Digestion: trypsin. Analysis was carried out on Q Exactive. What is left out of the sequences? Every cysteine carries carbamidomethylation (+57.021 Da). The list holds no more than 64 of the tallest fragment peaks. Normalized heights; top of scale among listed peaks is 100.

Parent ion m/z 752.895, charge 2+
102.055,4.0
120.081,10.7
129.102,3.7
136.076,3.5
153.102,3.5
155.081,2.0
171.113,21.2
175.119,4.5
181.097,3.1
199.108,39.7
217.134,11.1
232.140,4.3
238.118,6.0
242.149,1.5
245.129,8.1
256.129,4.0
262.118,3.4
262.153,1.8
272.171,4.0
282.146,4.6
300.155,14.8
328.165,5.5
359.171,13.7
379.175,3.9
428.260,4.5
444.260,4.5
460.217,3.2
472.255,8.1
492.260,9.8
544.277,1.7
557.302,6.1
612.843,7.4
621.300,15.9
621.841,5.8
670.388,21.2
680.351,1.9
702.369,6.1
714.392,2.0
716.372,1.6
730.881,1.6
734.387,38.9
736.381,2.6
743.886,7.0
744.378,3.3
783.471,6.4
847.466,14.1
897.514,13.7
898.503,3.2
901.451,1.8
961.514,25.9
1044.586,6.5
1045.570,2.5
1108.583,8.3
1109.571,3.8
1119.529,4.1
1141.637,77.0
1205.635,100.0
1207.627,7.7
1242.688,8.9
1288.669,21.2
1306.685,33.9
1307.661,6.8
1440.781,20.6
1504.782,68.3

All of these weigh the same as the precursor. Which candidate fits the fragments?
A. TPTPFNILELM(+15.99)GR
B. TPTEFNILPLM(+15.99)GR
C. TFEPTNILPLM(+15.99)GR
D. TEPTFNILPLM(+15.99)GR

Option A: TPTPFNILELM(+15.99)GR. Ion matches (b and y): 15 for A, 9 for B, 5 for C and 5 for D.

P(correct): 99%
Matched peaks: [(102.055, "E immonium"), (120.081, "F immonium"), (171.113, "a2"), (175.119, "y1"), (181.097, "b2-H2O"), (199.108, "b2"), (217.134, "internal PF-CO"), (232.140, "y2"), (245.129, "internal PF"), (262.118, "internal FN"), (282.146, "b3-H2O"), (300.155, "b3"), (359.171, "internal PFN"), (379.175, "y3"), (428.260, "y4-CH4SO"), (460.217, "internal TPFN"), (472.255, "y8-H2O++"), (492.260, "y4"), (544.277, "b5"), (557.302, "y5-CH4SO"), (621.300, "y5"), (670.388, "y6-CH4SO"), (702.369, "y12++"), (716.372, "y6-H2O"), (734.387, "y6"), (743.886, "precursor-H2O++"), (744.378, "precursor-NH3++"), (783.471, "y7-CH4SO"), (847.466, "y7"), (897.514, "y8-CH4SO"), (961.514, "y8"), (1044.586, "y9-CH4SO"), (1108.583, "y9"), (1141.637, "y10-CH4SO"), (1205.635, "y10"), (1242.688, "y11-CH4SO"), (1288.669, "y11-H2O"), (1306.685, "y11"), (1504.782, "precursor")]